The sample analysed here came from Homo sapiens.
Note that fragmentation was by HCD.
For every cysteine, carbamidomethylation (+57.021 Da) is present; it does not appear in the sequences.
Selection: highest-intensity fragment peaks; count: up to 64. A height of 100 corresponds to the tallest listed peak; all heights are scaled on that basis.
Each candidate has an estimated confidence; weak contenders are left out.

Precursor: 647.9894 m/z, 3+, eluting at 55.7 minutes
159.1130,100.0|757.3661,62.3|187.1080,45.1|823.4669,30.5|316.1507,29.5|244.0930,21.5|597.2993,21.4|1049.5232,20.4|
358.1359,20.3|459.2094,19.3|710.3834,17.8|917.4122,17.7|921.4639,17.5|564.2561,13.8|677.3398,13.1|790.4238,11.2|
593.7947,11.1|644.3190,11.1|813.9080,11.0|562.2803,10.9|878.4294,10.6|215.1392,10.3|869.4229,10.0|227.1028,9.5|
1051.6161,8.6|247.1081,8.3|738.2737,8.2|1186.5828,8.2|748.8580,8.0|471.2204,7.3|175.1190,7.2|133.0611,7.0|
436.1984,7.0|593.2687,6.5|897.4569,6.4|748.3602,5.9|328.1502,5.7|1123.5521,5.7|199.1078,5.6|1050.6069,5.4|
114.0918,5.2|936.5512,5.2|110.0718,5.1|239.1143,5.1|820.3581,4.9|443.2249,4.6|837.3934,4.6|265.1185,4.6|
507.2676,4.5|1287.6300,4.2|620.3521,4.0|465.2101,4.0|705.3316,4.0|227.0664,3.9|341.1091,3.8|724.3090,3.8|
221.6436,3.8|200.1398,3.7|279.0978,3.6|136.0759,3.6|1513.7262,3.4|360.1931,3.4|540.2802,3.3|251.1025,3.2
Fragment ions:
- a2, 159.1130
- y12(2+), 757.3661
- b2, 187.1080
- b3, 316.1507
- y8, 1049.5232
- y7, 921.4639
- y4, 564.2561
- y5, 677.3398
- y6, 790.4238
- y9(2+), 593.7947
- y10(2+), 644.3190
- y13(2+), 813.9080
- y14(2+), 878.4294
- y14-H2O(2+), 869.4229
- int PE, 227.1028
- y9, 1186.5828
- y12-NH3(2+), 748.8580
- y1, 175.1190
- y3, 436.1984
- int PETHQ, 593.2687
- y12-H2O(2+), 748.3602
- int PET, 328.1502
- int PE-CO, 199.1078
- H immonium, 110.0718
- int TH, 239.1143
- y10, 1287.6300
- int PETH, 465.2101
- int PETHQM, 724.3090
- y12, 1513.7262
Sequence: SVELPETHQMLLQTCR (high)
Modifications: only the fixed ones; Elemental formula: C81H136N24O27S2; Share of listed intensity explained: 60%; Protein match: Short-chain specific acyl-CoA dehydrogenase, mitochondrial (ACADS, P16219); Protein's organism: Homo sapiens; Order taken from the database: S1-V2, P5-E6, T14-C15